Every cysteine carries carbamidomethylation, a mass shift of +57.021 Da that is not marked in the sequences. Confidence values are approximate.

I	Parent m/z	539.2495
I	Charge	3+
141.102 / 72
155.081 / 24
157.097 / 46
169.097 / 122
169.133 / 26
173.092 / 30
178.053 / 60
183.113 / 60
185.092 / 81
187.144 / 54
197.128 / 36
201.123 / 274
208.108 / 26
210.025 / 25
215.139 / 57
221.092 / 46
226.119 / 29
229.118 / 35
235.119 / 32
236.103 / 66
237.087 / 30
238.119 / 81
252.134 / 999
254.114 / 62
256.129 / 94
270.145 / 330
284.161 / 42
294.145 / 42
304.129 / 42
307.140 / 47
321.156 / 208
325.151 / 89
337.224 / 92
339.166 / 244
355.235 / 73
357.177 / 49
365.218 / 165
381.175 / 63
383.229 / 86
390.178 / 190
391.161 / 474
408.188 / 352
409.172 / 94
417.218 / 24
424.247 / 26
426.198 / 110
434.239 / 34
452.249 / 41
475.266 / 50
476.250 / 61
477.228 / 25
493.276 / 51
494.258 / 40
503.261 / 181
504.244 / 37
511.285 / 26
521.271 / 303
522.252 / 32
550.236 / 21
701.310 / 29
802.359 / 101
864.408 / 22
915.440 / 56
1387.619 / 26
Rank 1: DLEDDIITSHSHPH (doubtful, 35%)
Measured neutral mass: 1614.727 Da
Identified fragments: {"201.123": "a2", "802.359": "y7", "915.440": "b8", "229.118": "b2", "235.119": "y2-H2O", "701.310": "b6", "1387.619": "y12", "477.228": "y4"}

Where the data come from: Species of origin: Mus musculus. Recorded for this sample: strain: EGFP-SSC cell line; material: spermatogonial stem cell lysate; treatment: H3S10ph peptide bait; time: 48 h differentiation co-culture; extract: biotin-streptavidin peptide pull-down, on-bead digest. Protein digestion was performed with trypsin. The instrument in this experiment was Orbitrap Fusion Lumos. Multiply charged fragments may be listed at their singly charged m/z, since the data were charge-deconvoluted.